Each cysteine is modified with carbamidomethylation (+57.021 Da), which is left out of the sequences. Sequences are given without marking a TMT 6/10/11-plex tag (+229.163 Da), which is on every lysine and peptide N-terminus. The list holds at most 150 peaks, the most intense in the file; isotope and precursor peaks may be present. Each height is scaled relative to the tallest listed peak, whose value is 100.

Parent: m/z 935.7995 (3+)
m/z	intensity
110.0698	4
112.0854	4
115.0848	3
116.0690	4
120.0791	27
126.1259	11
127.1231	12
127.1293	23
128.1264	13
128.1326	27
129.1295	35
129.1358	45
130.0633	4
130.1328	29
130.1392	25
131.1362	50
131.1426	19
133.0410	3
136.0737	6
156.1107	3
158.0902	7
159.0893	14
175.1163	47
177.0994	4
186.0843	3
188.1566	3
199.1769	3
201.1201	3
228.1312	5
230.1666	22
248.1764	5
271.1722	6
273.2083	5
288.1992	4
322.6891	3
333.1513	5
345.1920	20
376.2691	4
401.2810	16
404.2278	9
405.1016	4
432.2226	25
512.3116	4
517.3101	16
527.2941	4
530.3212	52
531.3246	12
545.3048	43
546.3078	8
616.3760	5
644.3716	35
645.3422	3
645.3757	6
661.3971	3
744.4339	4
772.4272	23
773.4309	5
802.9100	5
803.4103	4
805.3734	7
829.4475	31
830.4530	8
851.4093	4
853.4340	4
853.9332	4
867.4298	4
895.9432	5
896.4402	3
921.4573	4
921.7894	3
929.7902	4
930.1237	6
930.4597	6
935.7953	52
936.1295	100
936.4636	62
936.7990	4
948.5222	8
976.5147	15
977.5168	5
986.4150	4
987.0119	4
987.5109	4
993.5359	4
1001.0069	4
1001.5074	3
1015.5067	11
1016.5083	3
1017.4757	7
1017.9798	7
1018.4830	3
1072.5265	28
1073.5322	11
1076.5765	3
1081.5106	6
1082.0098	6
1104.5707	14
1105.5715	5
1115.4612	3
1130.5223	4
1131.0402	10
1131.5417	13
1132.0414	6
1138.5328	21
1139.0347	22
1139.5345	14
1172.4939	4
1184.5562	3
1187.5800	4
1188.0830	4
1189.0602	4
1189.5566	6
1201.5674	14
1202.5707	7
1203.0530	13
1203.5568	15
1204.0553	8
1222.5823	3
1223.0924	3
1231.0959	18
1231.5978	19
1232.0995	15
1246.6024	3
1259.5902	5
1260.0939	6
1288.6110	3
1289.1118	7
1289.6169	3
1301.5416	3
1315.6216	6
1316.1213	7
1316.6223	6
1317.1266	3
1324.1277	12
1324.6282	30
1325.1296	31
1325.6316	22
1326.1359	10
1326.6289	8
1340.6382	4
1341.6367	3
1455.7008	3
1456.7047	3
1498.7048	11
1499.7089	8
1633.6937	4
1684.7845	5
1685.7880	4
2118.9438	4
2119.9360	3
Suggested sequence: DSIVQGFQWGTREGPLCDELIR
Posterior probability: 99%
Calculated monoisotopic mass: 2804.4119 Da | Error: -12.5 ppm | Explained intensity: 84% | Bond coverage: 17 of 21 | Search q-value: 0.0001 | Protein match: 116 kDa U5 small nuclear ribonucleoprotein component (Eftud2, O08810) | Neutral mass: 2804.377 Da | Order not shown by the fragments: W9-R12, P15-L16
What each peak is: [(175.1163, "y1+"), (288.1992, "y2+"), (401.2810, "y3+"), (530.3212, "y4+"), (645.3422, "y5+"), (805.3734, "y6+"), (1015.5067, "y8+"), (1072.5265, "y9+"), (1201.5674, "y10+"), (851.4093, "y14++"), (1017.4757, "y17++"), (1081.5106, "y18++"), (1131.0402, "y19++"), (1187.5800, "y20++"), (1231.0959, "y21++"), (345.1920, "b1+"), (432.2226, "b2+"), (545.3048, "b3+"), (644.3716, "b4+"), (772.4272, "b5+"), (829.4475, "b6+"), (976.5147, "b7+"), (1104.5707, "b8+"), (802.9100, "b12++"), (867.4298, "b13++"), (895.9432, "b14++"), (1001.0069, "b16++"), (1138.5328, "b18++"), (1203.0530, "b19++"), (1259.5902, "b20++"), (158.0902, "y1-NH3+"), (271.1722, "y2-NH3+"), (512.3116, "y4-H2O+"), (1340.6382, "y11-NH3+"), (1498.7048, "y13-NH3+"), (1684.7845, "y14-NH3+"), (1222.5823, "y21-NH3++"), (527.2941, "b3-H2O+"), (404.2278, "a2+"), (517.3101, "a3+"), (616.3760, "a4+"), (744.4339, "a5+"), (948.5222, "a7+"), (1076.5765, "a8+"), (929.7902, "precursor-H2O+++"), (935.7953, "precursor+++"), (186.0843, "internal QG"), (201.1201, "internal SI"), (228.1312, "internal VQ"), (333.1513, "internal QGF"), (405.1016, "internal CDE"), (112.0854, "R-NH3 immonium"), (120.0791, "F immonium"), (133.0410, "C(cam) immonium"), (159.0893, "W immonium"), (230.1666, "intact tag"), (126.1259, "reporter"), (127.1231, "reporter"), (127.1293, "reporter"), (128.1264, "reporter"), (128.1326, "reporter"), (129.1295, "reporter"), (129.1358, "reporter"), (130.1328, "reporter"), (130.1392, "reporter"), (131.1362, "reporter"), (131.1426, "reporter"), (531.3246, "y4+ isotope"), (546.3078, "b3+ isotope"), (645.3757, "b4+ isotope"), (773.4309, "b5+ isotope"), (803.4103, "b12++ isotope"), (830.4530, "b6+ isotope"), (896.4402, "b14++ isotope"), (930.1237, "precursor-H2O+++ isotope"), (930.4597, "precursor-H2O+++ 2nd isotope"), (936.1295, "precursor+++ isotope"), (936.4636, "precursor+++ 2nd isotope"), (936.7990, "precursor+++ 3rd isotope"), (977.5168, "b7+ isotope"), (1001.5074, "b16++ isotope"), (1016.5083, "y8+ isotope"), (1017.9798, "y17++ isotope"), (1018.4830, "y17++ 2nd isotope"), (1073.5322, "y9+ isotope"), (1082.0098, "y18++ isotope"), (1105.5715, "b8+ isotope"), (1131.5417, "y19++ isotope"), (1132.0414, "y19++ 2nd isotope"), (1139.0347, "b18++ isotope"), (1139.5345, "b18++ 2nd isotope"), (1188.0830, "y20++ isotope"), (1202.5707, "y10+ isotope"), (1203.5568, "b19++ isotope"), (1204.0553, "b19++ 2nd isotope"), (1223.0924, "y21-NH3++ isotope"), (1231.5978, "y21++ isotope"), (1232.0995, "y21++ 2nd isotope"), (1260.0939, "b20++ isotope"), (1341.6367, "y11-NH3+ isotope"), (1499.7089, "y13-NH3+ isotope"), (1685.7880, "y14-NH3+ isotope")]

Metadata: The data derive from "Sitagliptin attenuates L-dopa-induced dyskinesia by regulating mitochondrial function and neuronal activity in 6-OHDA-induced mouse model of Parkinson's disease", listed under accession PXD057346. The sample derives from Mus musculus. Experimental condition: run type: fraction series; material: striatum; mixed conditions: vehicle + L-dopa and sitagliptin + L-dopa; fraction: fraction 01. Digestion was done with trypsin. Spectra from Orbitrap Exploris 240, fragmentation method HCD.